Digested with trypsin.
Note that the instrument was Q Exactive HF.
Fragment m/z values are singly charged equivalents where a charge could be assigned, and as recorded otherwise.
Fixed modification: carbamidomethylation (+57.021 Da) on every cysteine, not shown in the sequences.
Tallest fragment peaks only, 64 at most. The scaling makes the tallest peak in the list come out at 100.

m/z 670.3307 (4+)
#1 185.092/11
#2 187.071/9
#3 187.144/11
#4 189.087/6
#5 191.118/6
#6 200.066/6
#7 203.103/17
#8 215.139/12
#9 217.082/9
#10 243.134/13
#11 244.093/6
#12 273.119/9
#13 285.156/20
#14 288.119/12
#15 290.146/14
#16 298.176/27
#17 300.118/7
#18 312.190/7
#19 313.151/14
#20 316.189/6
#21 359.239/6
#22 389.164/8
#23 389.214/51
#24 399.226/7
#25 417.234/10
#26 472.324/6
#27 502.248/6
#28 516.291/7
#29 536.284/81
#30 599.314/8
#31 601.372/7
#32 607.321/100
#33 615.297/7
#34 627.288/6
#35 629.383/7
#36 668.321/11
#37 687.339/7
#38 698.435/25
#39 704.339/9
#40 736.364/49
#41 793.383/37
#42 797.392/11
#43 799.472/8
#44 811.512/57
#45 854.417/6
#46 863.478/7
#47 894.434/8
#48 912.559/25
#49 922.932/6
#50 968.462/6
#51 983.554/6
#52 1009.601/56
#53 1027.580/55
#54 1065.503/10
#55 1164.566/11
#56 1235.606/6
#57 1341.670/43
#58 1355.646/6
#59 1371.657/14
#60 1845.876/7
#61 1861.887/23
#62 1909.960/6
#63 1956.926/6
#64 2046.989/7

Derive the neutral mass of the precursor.
Applying (m/z − 1.00728) × 4 yields 2677.294 Da.

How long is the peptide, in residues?
The peptide is 25 residues long.

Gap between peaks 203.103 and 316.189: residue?
The interval measures 113.086 and matches leucine or isoleucine (L/I), residue mass 113.084.

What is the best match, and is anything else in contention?
1. TTITSEAINEFVHAVGNTGEAFVDR (prob. 99%)

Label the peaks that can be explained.
185.092: b2-18, 187.071: int(GE), 187.144: int(TI-28), 189.087: int(TS), 203.103: b2, 215.139: int(TI), 217.082: int(SE), 244.093: int(NE), 273.119: y2-17, 288.119: int(SEA), 290.146: y2, 298.176: b3-18, 316.189: b3, 389.214: y3, 399.226: b4-18, 417.234: b4, 536.284: y4, 607.321: y5, 615.297: b6-18, 736.364: y6, 793.383: y7, 894.434: y8, 922.932: y17-17^2, 1065.503: y10, 1164.566: y11, 1235.606: y12, 1355.646: y13-17, 1861.887: y17